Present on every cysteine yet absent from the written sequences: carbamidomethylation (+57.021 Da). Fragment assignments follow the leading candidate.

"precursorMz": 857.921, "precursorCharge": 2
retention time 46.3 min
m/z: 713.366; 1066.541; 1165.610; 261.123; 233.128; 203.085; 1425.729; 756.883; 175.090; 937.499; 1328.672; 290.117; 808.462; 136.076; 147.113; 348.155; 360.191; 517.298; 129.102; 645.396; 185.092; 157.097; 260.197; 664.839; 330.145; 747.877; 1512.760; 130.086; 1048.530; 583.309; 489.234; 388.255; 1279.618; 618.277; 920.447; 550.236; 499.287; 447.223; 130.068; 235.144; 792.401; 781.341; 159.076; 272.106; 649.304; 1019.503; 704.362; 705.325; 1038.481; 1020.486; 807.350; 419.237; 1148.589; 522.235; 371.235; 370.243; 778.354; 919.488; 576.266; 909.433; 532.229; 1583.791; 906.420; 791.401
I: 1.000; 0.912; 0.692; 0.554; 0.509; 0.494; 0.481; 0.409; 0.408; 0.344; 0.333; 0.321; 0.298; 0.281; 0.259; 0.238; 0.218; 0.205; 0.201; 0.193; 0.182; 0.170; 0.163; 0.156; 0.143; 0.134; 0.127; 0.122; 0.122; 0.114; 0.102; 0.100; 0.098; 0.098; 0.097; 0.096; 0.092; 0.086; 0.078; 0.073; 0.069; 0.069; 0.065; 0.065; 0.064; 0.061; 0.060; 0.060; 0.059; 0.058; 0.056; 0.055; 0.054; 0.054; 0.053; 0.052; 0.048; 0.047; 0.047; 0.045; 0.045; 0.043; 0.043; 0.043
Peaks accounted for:
147.113  y1 +K
260.197  y2 +L
388.255  y3 +Q
517.298  y4 +E
645.396  y5 +K
808.462  y6 +Y
937.499  y7 +E
1066.541  y8 +E
1165.610  y9 +V
583.309  y9^2
1328.672  y10 +Y
664.839  y10^2
1425.729  y11 +P
713.366  y11^2
1512.760  y12 +S
756.883  y12^2
1583.791  y13 +A
792.401  y13^2
203.085  b2 +MA
290.117  b3 +S
550.236  b5 +PY
649.304  b6 +V
129.102  y1-18
130.086  y1-17
370.243  y3-18
499.287  y4-18
919.488  y7-18
1048.530  y8-18
1148.589  y9-17
704.362  y11-18^2
747.877  y12-18^2
272.106  b3-18
175.090  a2
522.235  a5
157.097  int(SP-28)
159.076  int(AS)
185.092  int(SP)
233.128  int(PY-28)
261.123  int(PY)
330.145  int(SPY-18)
348.155  int(SPY)
360.191  int(PYV)
447.223  int(SPYV)
489.234  int(PYVE)
618.277  int(PYVEE)
781.341  int(PYVEEY)
136.076  imm Y
Match: MASPYVEEYKEQLK (prob. 99%)
Elemental formula: C77H119N17O25S
Matched intensity: 92%
Cleavages seen: 13 of 13
Residues the ladder does not order: none

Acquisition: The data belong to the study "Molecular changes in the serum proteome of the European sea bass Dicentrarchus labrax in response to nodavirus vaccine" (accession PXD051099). The sample was obtained from Dicentrarchus labrax. Conditions of this sample: material: blood serum. Digestion enzyme: trypsin. Instrument = Orbitrap Exploris 480.